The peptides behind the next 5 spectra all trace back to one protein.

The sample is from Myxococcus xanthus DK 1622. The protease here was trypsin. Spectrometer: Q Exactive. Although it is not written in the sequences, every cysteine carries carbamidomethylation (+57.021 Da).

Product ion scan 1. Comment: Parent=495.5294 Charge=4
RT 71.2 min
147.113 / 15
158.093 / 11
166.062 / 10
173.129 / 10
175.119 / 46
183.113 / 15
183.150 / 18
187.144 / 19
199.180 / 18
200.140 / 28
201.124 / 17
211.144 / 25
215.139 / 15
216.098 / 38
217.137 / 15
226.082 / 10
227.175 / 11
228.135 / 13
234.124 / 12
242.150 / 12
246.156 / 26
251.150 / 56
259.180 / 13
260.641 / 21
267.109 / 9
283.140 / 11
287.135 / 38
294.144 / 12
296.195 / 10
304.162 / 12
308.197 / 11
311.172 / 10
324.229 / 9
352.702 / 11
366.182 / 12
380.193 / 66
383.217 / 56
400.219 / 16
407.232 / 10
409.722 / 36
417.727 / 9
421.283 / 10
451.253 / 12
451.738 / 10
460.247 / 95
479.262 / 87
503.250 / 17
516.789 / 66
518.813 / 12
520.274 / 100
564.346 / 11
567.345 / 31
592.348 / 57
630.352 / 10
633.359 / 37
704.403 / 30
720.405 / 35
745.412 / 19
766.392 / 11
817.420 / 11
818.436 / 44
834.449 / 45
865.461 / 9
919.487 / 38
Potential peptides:
1) LHEVLQNLITNAIHHAR, very high
Peak labels:
  158.093 y1-NH3
  175.119 y1
  187.144 int(IT-CO)
  199.180 int(LI-CO)
  200.140 int(NL-CO)
  215.139 int(IT)
  216.098 int(TN)
  227.175 int(LI)
  228.135 int(NL)
  242.150 int(LQ)
  246.156 y2
  251.150 b2
  260.641 y4(2+)
  267.109 int(HE)
  287.135 int(TNA)
  352.702 y6(2+)
  380.193 b3
  383.217 y3
  400.219 int(ITNA)
  409.722 y7(2+)
  417.727 b7(2+)
  451.738 y8-NH3(2+)
  460.247 y8(2+)
  479.262 b4
  503.250 y4-NH3
  516.789 y9(2+)
  520.274 y4
  592.348 b5
  630.352 y11(2+)
  633.359 y5
  704.403 y6
  720.405 b6
  817.420 b7-NH3
  818.436 y7
  834.449 b7
  919.487 y8

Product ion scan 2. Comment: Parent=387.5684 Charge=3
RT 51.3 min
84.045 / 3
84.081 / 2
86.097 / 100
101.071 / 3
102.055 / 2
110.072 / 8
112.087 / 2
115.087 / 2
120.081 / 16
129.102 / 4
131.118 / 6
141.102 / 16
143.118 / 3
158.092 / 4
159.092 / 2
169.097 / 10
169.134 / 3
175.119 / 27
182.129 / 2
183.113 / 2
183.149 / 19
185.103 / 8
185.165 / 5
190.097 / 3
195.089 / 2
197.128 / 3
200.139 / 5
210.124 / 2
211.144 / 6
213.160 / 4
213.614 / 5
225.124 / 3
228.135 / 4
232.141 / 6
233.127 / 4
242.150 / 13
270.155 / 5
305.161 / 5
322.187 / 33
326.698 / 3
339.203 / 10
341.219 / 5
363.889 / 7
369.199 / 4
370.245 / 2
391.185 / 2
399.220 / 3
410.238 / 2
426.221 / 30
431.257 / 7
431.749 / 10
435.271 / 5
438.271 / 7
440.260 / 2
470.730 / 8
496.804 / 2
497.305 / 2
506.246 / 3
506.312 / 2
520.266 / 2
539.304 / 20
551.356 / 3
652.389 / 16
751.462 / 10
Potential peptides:
1) APLQVLLGHGR, very high
Peak labels:
  84.045 immonium Q-NH3
  86.097 immonium L/I
  101.071 immonium Q
  110.072 immonium H
  112.087 immonium R-NH3
  141.102 a2
  158.092 y1-NH3
  169.097 b2
  175.119 y1
  183.149 int(PL-CO)
  185.103 y3(2+)
  185.165 int(VL-CO)
  195.089 int(GH)
  200.139 int(QV-CO)
  211.144 int(PL)
  213.160 int(VL)
  213.614 y4(2+)
  228.135 int(QV)
  232.141 y2
  242.150 int(LQ)
  270.155 y5(2+)
  326.698 y6(2+)
  339.203 int(PLQ)
  341.219 int(LQV)
  363.889 y10(3+)
  369.199 y3
  410.238 b4
  426.221 y4
  431.749 y8-NH3(2+)
  438.271 int(PLQV)
  440.260 y8(2+)
  496.804 y9(2+)
  497.305 y9(2+) 13C
  539.304 y5
  551.356 int(PLQVL)
  652.389 y6
  751.462 y7

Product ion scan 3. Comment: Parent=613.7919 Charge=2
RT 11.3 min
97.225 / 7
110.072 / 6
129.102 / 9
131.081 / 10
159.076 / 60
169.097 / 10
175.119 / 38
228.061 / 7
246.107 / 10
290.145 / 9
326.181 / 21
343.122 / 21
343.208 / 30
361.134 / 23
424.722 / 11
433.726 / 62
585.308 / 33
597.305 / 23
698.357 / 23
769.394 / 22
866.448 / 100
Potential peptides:
1) TGSDPATGLHDR, very high
Peak labels:
  110.072 immonium H
  131.081 a2
  159.076 b2
  169.097 int(PA)
  175.119 y1
  246.107 b3
  290.145 y2
  343.122 b4-H2O
  361.134 b4
  424.722 y8-H2O(2+)
  433.726 y8(2+)
  597.305 y5
  698.357 y6
  769.394 y7
  866.448 y8

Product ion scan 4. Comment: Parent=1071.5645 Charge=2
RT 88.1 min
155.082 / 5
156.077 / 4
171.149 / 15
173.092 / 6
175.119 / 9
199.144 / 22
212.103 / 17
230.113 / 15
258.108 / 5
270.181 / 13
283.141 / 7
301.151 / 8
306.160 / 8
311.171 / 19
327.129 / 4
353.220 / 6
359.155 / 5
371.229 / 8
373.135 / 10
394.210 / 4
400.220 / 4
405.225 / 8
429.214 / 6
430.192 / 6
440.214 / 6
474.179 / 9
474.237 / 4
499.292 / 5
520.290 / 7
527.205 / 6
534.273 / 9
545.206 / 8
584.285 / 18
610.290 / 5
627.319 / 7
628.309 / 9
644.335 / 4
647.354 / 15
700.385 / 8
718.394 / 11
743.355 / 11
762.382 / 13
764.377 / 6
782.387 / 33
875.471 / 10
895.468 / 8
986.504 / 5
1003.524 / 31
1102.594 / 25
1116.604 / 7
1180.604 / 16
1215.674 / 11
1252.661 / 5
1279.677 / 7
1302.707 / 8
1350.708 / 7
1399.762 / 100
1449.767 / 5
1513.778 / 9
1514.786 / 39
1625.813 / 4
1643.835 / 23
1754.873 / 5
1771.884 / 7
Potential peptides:
1) VVATQEDPSLVQLDIEVMR, very high
Peak labels:
  155.082 int(AT-H2O)
  171.149 a2
  173.092 int(AT)
  175.119 y1
  199.144 b2
  212.103 int(TQ-H2O)
  230.113 int(TQ)
  258.108 int(QE)
  270.181 b3
  283.141 int(ATQ-H2O)
  301.151 int(ATQ)
  306.160 y2
  353.220 b4-H2O
  359.155 int(TQE)
  371.229 b4
  373.135 int(QED)
  400.220 int(VATQ)
  405.225 y3
  430.192 int(ATQE)
  499.292 b5
  534.273 y4
  647.354 y5
  700.385 y12(2+)
  743.355 b7
  762.382 y6
  875.471 y7
  986.504 y8-NH3
  1003.524 y8
  1102.594 y9
  1215.674 y10
  1302.707 y11
  1399.762 y12
  1514.786 y13
  1625.813 y14-H2O
  1643.835 y14
  1754.873 y15-NH3
  1771.884 y15

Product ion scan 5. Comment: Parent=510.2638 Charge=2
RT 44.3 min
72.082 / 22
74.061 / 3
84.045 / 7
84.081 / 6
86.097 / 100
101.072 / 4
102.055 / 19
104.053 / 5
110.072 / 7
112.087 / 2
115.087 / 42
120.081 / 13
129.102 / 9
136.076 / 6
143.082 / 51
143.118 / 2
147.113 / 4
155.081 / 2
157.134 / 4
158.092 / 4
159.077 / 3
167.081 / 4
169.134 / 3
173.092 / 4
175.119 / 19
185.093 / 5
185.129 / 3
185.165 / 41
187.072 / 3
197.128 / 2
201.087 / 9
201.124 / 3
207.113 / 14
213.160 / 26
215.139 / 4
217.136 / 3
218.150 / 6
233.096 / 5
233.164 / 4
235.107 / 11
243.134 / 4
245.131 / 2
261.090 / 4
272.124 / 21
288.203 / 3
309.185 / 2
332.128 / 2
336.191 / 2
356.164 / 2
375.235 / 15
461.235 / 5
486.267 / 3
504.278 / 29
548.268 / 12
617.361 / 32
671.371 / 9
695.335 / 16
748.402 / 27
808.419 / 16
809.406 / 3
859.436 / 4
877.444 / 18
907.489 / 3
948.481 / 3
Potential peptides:
1) AAEMLESLR, very high
Peak labels:
  84.045 immonium E-H2O
  86.097 immonium L/I
  102.055 immonium E
  104.053 immonium M
  112.087 immonium R-NH3
  115.087 a2
  143.082 b2
  158.092 y1-NH3
  173.092 int(AE-CO)
  175.119 y1
  201.087 int(AE)
  201.124 int(SL)
  215.139 int(LE-CO)
  217.136 int(ML-CO)
  233.096 int(EM-CO)
  243.134 int(LE)
  245.131 int(ML)
  261.090 int(EM)
  272.124 b3
  288.203 y2
  309.185 y5(2+)
  332.128 int(AEM)
  375.235 y3
  486.267 y4-H2O
  504.278 y4
  617.361 y5
  748.402 y6
  859.436 y7-H2O
  877.444 y7
  948.481 y8
Likely co-fragmented peptide: IVIFSGGEAK, 2+, precursor 510.79. Ions: y1 147.113, b2 213.160, y2 218.150, y5 461.235, y6 548.268, y7 695.335, y8 808.419, y9 907.489

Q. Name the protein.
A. histidine kinase (MXAN_4640, Q1D3G7).

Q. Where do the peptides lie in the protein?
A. AAEMLESLR (62-70), VVATQEDPSLVQLDIEVMR (183-201), APLQVLLGHGR (340-350), LHEVLQNLITNAIHHAR (441-457), TGSDPATGLHDR (704-715).

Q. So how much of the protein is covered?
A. That is 68 of 836 residues, so 8%.